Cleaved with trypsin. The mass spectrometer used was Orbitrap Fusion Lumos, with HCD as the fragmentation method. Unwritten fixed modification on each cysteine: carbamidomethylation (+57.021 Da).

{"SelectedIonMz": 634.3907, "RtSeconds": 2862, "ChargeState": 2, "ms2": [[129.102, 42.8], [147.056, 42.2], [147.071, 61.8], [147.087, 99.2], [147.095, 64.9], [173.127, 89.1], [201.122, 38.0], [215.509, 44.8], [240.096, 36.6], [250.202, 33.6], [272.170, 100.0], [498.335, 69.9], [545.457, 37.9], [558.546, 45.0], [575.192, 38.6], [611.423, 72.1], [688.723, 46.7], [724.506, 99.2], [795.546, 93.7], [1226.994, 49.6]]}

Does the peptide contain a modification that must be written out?
Negative.

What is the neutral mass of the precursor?
Result 1266.767 Da; calc: (m/z − 1.00728) × 2.

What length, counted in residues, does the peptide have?
It has 12 residues.

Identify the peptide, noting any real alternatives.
{"ISSGQALILIPR": "high"}

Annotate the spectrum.
272.170: y2, 724.506: y6, 795.546: y7, 173.127: a2, 611.423: y5, 498.335: y4, 201.122: b2